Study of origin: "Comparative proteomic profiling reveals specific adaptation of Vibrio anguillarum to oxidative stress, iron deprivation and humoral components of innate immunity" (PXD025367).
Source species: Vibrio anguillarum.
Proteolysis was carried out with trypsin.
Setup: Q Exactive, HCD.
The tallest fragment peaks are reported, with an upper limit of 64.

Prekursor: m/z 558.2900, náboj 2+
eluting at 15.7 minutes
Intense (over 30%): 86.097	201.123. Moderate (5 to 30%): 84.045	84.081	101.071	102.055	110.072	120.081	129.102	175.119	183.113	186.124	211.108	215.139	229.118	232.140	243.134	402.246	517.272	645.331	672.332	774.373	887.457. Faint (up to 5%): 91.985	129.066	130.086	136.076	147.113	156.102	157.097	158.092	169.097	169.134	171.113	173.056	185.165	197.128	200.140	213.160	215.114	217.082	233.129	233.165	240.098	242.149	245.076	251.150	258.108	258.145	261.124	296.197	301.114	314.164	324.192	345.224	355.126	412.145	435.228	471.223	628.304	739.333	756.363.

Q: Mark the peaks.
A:
* 86.097 = imm(L/I)
* 201.123 = a2
* 229.118 = b2
* 232.140 = y2
* 402.246 = y4
* 645.331 = y6
* 243.134 = int(LE)
* 215.139 = int(LE-CO)
* 774.373 = y7
* 102.055 = a1
* 517.272 = y5
* 175.119 = y1
* 84.045 = imm(E-H2O)
* 211.108 = b2-H2O
* 887.457 = y8
* 101.071 = imm(Q)
* 314.164 = y6-H2O++
* 240.098 = int(EQ-H2O)
* 185.165 = int(VL-CO)
* 628.304 = y6-NH3
* 158.092 = y1-NH3
* 324.192 = b3-H2O
* 756.363 = y7-H2O
* 215.114 = y2-NH3
* 171.113 = int(GL)
* 213.160 = int(VL)
* 173.056 = int(DG)
* 345.224 = y3
* 301.114 = int(QDG)
* 435.228 = y8-H2O++
* 258.108 = int(EQ)

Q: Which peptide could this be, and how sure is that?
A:
* EVLEQDGLGR [0.99]

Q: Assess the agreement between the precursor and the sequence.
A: The m/z calculates to 558.2882, so the error is +3.2 ppm.

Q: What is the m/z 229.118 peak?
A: The peak at m/z 229.118 belongs to b2, i.e. the first 2 residues (EV), charge 1+.